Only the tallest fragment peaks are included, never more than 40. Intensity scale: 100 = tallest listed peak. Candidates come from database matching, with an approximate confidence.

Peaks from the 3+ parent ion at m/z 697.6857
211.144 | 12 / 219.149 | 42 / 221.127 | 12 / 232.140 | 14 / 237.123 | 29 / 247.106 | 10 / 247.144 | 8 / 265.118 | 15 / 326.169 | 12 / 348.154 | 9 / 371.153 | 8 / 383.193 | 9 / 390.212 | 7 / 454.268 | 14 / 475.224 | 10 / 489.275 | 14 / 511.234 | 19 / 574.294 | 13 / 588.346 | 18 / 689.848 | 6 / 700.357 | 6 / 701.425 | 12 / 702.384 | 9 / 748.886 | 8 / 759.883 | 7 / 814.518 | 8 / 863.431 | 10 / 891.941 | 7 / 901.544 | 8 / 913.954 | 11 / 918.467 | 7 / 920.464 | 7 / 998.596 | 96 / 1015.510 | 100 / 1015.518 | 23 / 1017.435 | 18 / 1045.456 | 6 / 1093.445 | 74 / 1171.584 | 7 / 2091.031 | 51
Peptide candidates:
1) YTTYAIVAGDPSILVVNTR with a calcium ion in place of two protons (+37.947 Da) (unlocalised) (fairly high, 90%)
Precursor neutral mass: 2090.035 Da
Peaks accounted for: a(2) (237.12), b(2)-H2O (247.11), b(2) (265.12), b(3)-H2O (348.15), y(3) (390.21), y(4) (489.28), y(5) (588.35), y(13) 2+ (689.85), y(6) (701.43), y(7) (814.52), y(16) 2+ (863.43), y(8) (901.54), y(17) 2+ (913.95), y(9) (998.60), b(10) (1093.45), p (2091.03)

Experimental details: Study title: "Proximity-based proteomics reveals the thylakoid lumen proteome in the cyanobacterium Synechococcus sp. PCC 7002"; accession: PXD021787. Species in the dataset: Synechococcus sp. and Picosynechococcus sp. PCC 7002. Recorded for this sample: strain: PCC 7002; material: cells; medium: A+ medium, 37 °C, continuous light; treatment: biotin-phenol 2.5 mM 30 min then H2O2 10 mM 1 min (APEX2 labelling); extract: streptavidin enrichment of biotinylated proteins, on-bead trypsin digest. Cleavage enzyme: trypsin. The mass spectrometer was Q Exactive HF-X. Where isotope peaks gave a fragment's charge, it was converted to its singly charged m/z.